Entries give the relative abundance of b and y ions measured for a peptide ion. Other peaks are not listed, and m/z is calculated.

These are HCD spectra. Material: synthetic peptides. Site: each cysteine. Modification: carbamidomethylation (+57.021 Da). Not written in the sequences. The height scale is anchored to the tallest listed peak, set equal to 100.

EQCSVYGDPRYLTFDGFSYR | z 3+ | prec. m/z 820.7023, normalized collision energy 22
Mz 175.12 ab 2 ion y1
Mz 258.11 ab 9 ion b2
Mz 418.14 ab 3 ion b3
Mz 604.24 ab 3 ion b5
Mz 629.30 ab 7 ion y5
Mz 761.38 ab 100 ion y12²⁺
Mz 767.30 ab 2 ion b6
Mz 818.89 ab 2 ion y13²⁺
Mz 847.40 ab 27 ion y14²⁺
Mz 891.40 ab 2 ion y7
Mz 928.93 ab 62 ion y15²⁺
Mz 939.35 ab 5 ion b8
Mz 978.47 ab 13 ion y16²⁺
Mz 992.45 ab 4 ion y8
Mz 1021.98 ab 20 ion y17²⁺
Mz 1102.00 ab 23 ion y18²⁺

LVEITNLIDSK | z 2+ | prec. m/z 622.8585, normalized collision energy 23
Mz 147.11 ab 5 ion y1
Mz 213.16 ab 100 ion b2
Mz 234.14 ab 10 ion y2
Mz 342.20 ab 48 ion b3
Mz 349.17 ab 19 ion y3
Mz 395.72 ab 3 ion y7²⁺
Mz 452.26 ab 1 ion y8²⁺
Mz 455.29 ab 12 ion b4
Mz 462.26 ab 13 ion y4
Mz 516.78 ab 13 ion y9²⁺
Mz 556.33 ab 6 ion b5
Mz 566.32 ab 10 ion y10²⁺
Mz 575.34 ab 5 ion y5
Mz 670.38 ab 2 ion b6
Mz 689.38 ab 15 ion y6
Mz 783.46 ab 4 ion b7
Mz 790.43 ab 44 ion y7
Mz 896.55 ab 3 ion b8
Mz 903.51 ab 28 ion y8
Mz 1011.57 ab 2 ion b9
Mz 1032.56 ab 89 ion y9
Mz 1131.63 ab 5 ion y10

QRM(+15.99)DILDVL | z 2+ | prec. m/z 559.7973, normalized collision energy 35
Mz 132.10 ab 15 ion y1
Mz 231.17 ab 16 ion y2
Mz 274.12 ab 8 ion b4²⁺
Mz 285.17 ab 2 ion b2
Mz 330.66 ab 9 ion b5²⁺
Mz 387.20 ab 4 ion b6²⁺
Mz 432.20 ab 1 ion b3
Mz 444.72 ab 15 ion b7²⁺
Mz 547.23 ab 28 ion b4
Mz 660.31 ab 35 ion b5
Mz 773.40 ab 16 ion b6
Mz 888.42 ab 100 ion b7
Mz 987.49 ab 8 ion b8

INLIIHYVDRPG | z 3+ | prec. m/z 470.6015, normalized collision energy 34
Mz 173.09 ab 11 ion y2
Mz 228.13 ab 84 ion b2
Mz 329.19 ab 16 ion y3
Mz 341.22 ab 72 ion b3
Mz 422.21 ab 75 ion y7²⁺
Mz 444.22 ab 10 ion y4
Mz 454.30 ab 4 ion b4
Mz 478.75 ab 21 ion y8²⁺
Mz 535.29 ab 12 ion y9²⁺
Mz 543.29 ab 33 ion y5
Mz 591.84 ab 15 ion y10²⁺
Mz 648.86 ab 12 ion y11²⁺
Mz 706.35 ab 100 ion y6
Mz 843.41 ab 68 ion y7
Mz 956.49 ab 46 ion y8
Mz 1069.58 ab 14 ion y9

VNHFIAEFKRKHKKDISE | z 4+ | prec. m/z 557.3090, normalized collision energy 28
Mz 148.06 ab 81 ion y1
Mz 214.12 ab 22 ion b2
Mz 235.09 ab 35 ion y2
Mz 348.18 ab 3 ion y3
Mz 351.18 ab 26 ion b3
Mz 360.20 ab 1 ion y6²⁺
Mz 406.21 ab 1 ion b7²⁺
Mz 423.59 ab 4 ion y10³⁺
Mz 428.73 ab 7 ion y7²⁺
Mz 457.59 ab 2 ion b11³⁺
Mz 472.61 ab 52 ion y11³⁺
Mz 498.25 ab 11 ion b4
Mz 503.28 ab 3 ion b12³⁺
Mz 515.62 ab 4 ion y12³⁺
Mz 543.79 ab 3 ion b9²⁺
Mz 570.83 ab 5 ion y9²⁺
Mz 577.00 ab 14 ion y14³⁺
Mz 588.68 ab 2 ion b14³⁺
Mz 591.30 ab 3 ion y5
Mz 611.33 ab 8 ion b5
Mz 626.02 ab 53 ion y15³⁺
Mz 627.02 ab 12 ion b15³⁺
Mz 634.88 ab 17 ion y10²⁺
Mz 664.71 ab 24 ion b16³⁺
Mz 671.71 ab 100 ion y16³⁺
Mz 682.37 ab 16 ion b6
Mz 685.89 ab 4 ion b11²⁺
Mz 693.73 ab 33 ion b17³⁺
Mz 708.41 ab 18 ion y11²⁺
Mz 709.72 ab 41 ion y17³⁺
Mz 719.39 ab 4 ion y6
Mz 772.93 ab 14 ion y12²⁺
Mz 808.45 ab 22 ion y13²⁺
Mz 811.41 ab 8 ion b7
Mz 864.99 ab 18 ion y14²⁺
Mz 938.53 ab 7 ion y15²⁺

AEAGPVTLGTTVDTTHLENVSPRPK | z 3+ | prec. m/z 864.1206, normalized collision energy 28
Mz 201.09 ab 28 ion b2
Mz 244.17 ab 1 ion y2
Mz 272.12 ab 8 ion b3
Mz 329.15 ab 10 ion b4
Mz 497.32 ab 5 ion y4
Mz 525.27 ab 11 ion b6
Mz 584.35 ab 9 ion y5
Mz 588.83 ab 3 ion y10²⁺
Mz 626.31 ab 6 ion b7
Mz 639.35 ab 1 ion y11²⁺
Mz 683.42 ab 1 ion y6
Mz 689.88 ab 6 ion y12²⁺
Mz 739.40 ab 6 ion b8
Mz 747.39 ab 6 ion y13²⁺
Mz 776.39 ab 1 ion b16²⁺
Mz 796.42 ab 1 ion b9
Mz 796.92 ab 5 ion y14²⁺
Mz 847.45 ab 9 ion y15²⁺
Mz 897.97 ab 15 ion y16²⁺
Mz 926.48 ab 100 ion y17²⁺
Mz 983.02 ab 45 ion y18²⁺
Mz 1033.55 ab 63 ion y19²⁺
Mz 1039.59 ab 4 ion y9
Mz 1083.08 ab 9 ion y20²⁺
Mz 1131.61 ab 26 ion y21²⁺
Mz 1160.12 ab 15 ion y22²⁺
Mz 1176.65 ab 3 ion y10
Mz 1195.64 ab 14 ion y23²⁺
Mz 1277.70 ab 2 ion y11
Mz 1378.74 ab 2 ion y12
Mz 1493.77 ab 2 ion y13
Mz 1592.84 ab 1 ion y14
Mz 1851.96 ab 1 ion y17

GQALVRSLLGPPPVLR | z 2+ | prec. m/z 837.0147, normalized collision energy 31
Mz 175.12 ab 100 ion y1
Mz 186.09 ab 28 ion b2
Mz 257.12 ab 29 ion b3
Mz 288.20 ab 15 ion y2
Mz 546.83 ab 15 ion b11²⁺
Mz 595.36 ab 21 ion b12²⁺
Mz 625.38 ab 20 ion b6
Mz 678.43 ab 39 ion y6
Mz 735.45 ab 51 ion y7
Mz 825.49 ab 22 ion b8
Mz 848.54 ab 37 ion y8
Mz 938.58 ab 34 ion b9
Mz 961.62 ab 14 ion y9
Mz 995.60 ab 65 ion b10
Mz 1048.65 ab 49 ion y10
Mz 1385.83 ab 18 ion b14
Mz 1498.91 ab 45 ion b15

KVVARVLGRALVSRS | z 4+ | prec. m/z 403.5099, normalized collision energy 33
Mz 106.05 ab 3 ion y1
Mz 262.15 ab 1 ion y2
Mz 349.18 ab 3 ion y3
Mz 412.28 ab 1 ion b8²⁺
Mz 423.25 ab 3 ion y8²⁺
Mz 428.93 ab 4 ion y12³⁺
Mz 448.25 ab 5 ion y4
Mz 461.96 ab 52 ion y13³⁺
Mz 479.79 ab 4 ion y9²⁺
Mz 494.98 ab 100 ion y14³⁺
Mz 529.33 ab 5 ion y10²⁺
Mz 561.34 ab 3 ion y5
Mz 632.37 ab 4 ion y6
Mz 642.90 ab 1 ion y12²⁺

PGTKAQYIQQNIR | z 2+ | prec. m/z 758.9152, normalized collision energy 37
Mz 155.08 ab 25 ion b2
Mz 175.12 ab 17 ion y1
Mz 256.13 ab 25 ion b3
Mz 288.20 ab 6 ion y2
Mz 384.22 ab 19 ion b4
Mz 402.25 ab 7 ion y3
Mz 455.26 ab 10 ion b5
Mz 530.30 ab 13 ion y4
Mz 583.32 ab 7 ion b6
Mz 615.32 ab 1 ion b11²⁺
Mz 631.35 ab 9 ion y10²⁺
Mz 658.36 ab 32 ion y5
Mz 681.88 ab 2 ion y11²⁺
Mz 710.39 ab 4 ion y12²⁺
Mz 746.38 ab 5 ion b7
Mz 771.45 ab 40 ion y6
Mz 859.47 ab 5 ion b8
Mz 934.51 ab 72 ion y7
Mz 1062.57 ab 69 ion y8
Mz 1133.61 ab 100 ion y9
Mz 1261.70 ab 10 ion y10
Mz 1362.75 ab 3 ion y11
Mz 1419.77 ab 5 ion y12

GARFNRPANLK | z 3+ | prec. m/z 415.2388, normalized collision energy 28
Mz 129.07 ab 4 ion b2
Mz 147.11 ab 30 ion y1
Mz 260.20 ab 9 ion y2
Mz 351.69 ab 14 ion b6²⁺
Mz 435.74 ab 8 ion b8²⁺
Mz 492.76 ab 100 ion b9²⁺
Mz 542.33 ab 8 ion y5
Mz 549.30 ab 54 ion b10²⁺

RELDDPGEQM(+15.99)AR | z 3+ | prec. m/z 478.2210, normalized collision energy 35
Mz 175.12 ab 31 ion y1
Mz 246.16 ab 10 ion y2
Mz 261.13 ab 4 ion y4²⁺
Mz 286.15 ab 6 ion b2
Mz 393.19 ab 11 ion y3
Mz 399.24 ab 7 ion b3
Mz 402.69 ab 21 ion y7²⁺
Mz 514.26 ab 24 ion b4
Mz 521.25 ab 22 ion y4
Mz 629.29 ab 100 ion b5
Mz 650.29 ab 11 ion y5
Mz 707.31 ab 22 ion y6
Mz 783.36 ab 18 ion b7
Mz 912.41 ab 5 ion b8

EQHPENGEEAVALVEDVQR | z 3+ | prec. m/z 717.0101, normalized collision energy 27
Mz 175.12 ab 8 ion y1
Mz 258.11 ab 1 ion b2
Mz 303.18 ab 7 ion y2
Mz 373.20 ab 5 ion y6²⁺
Mz 395.17 ab 3 ion b3
Mz 402.25 ab 12 ion y3
Mz 429.74 ab 4 ion y7²⁺
Mz 461.19 ab 6 ion b8²⁺
Mz 465.26 ab 2 ion y8²⁺
Mz 514.79 ab 1 ion y9²⁺
Mz 517.27 ab 25 ion y4
Mz 525.71 ab 27 ion b9²⁺
Mz 561.23 ab 69 ion b10²⁺
Mz 610.76 ab 41 ion b11²⁺
Mz 646.32 ab 100 ion y5
Mz 702.82 ab 14 ion b13²⁺
Mz 707.86 ab 2 ion y13²⁺
Mz 735.31 ab 2 ion b6
Mz 745.38 ab 96 ion y6
Mz 752.36 ab 4 ion b14²⁺
Mz 792.33 ab 2 ion b7
Mz 858.47 ab 58 ion y7
Mz 921.37 ab 7 ion b8
Mz 929.51 ab 64 ion y8
Mz 1028.57 ab 11 ion y9
Mz 1050.41 ab 11 ion b9
Mz 1099.61 ab 2 ion y10
Mz 1121.45 ab 37 ion b10
Mz 1220.52 ab 12 ion b11
Mz 1291.55 ab 15 ion b12
Mz 1404.64 ab 4 ion b13